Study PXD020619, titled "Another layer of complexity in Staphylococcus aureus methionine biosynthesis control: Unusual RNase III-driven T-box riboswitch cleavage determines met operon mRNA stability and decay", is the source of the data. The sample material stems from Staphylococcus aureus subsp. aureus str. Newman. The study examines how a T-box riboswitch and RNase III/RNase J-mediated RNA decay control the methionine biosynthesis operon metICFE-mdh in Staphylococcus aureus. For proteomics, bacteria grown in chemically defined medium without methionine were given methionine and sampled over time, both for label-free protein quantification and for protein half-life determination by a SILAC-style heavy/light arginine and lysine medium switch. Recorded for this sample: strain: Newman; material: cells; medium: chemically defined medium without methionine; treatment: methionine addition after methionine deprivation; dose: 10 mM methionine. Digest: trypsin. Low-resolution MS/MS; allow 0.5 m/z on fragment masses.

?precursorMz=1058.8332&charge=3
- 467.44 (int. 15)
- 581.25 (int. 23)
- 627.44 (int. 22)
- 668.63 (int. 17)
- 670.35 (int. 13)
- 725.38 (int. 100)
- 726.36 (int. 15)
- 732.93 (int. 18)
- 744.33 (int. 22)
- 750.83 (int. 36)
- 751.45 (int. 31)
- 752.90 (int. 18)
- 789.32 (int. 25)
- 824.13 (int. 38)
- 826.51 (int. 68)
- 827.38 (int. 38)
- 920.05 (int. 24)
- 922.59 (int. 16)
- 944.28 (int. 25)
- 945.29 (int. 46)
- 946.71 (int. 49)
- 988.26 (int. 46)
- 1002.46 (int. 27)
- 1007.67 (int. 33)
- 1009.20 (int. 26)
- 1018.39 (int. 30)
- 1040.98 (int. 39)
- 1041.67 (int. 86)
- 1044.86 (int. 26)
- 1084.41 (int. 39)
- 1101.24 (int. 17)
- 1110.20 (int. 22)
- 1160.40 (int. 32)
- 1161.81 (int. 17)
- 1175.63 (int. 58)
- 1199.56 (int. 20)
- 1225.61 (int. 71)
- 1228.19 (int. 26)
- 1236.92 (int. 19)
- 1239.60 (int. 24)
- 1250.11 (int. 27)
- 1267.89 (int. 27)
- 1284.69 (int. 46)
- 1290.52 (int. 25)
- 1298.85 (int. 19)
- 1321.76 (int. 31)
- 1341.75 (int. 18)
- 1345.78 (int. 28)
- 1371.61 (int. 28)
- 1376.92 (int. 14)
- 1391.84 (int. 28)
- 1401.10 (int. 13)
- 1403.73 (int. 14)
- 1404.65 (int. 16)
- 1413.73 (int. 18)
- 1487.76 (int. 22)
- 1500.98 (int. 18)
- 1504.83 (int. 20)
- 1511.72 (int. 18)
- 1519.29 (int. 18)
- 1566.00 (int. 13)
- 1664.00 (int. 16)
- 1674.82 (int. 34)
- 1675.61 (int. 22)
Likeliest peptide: GIPGGQMANTEEVENFPGFEMITGPDLSTK[Label:13C(6)15N(2)] - strong
PTMs: a heavy SILAC label on K30
Elemental formula: C131[13C]6H212N32[15N]2O48S2
Precursor mass error: +0.0 ppm
Intensity explained: 28%
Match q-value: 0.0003
Protein match: Thioredoxin reductase (trxB, P66010)
Residues the ladder does not order: G1-M7, A8-V13, N15-F16, G18-F19, E20-I22, G24-K30
Interpreted peaks:
ion	m/z
y7	725.38
y8 +T	826.51
y11 +EMI	1199.56
y13 +GF	1403.73
y23^2	1267.89
b13	1284.69
b14 +E	1413.73
b16 +NF	1674.82
b19^2 +PGF	988.26
b23^2	1225.61
y9-17	922.59
y7 M+1	726.36
y8 M+1	827.38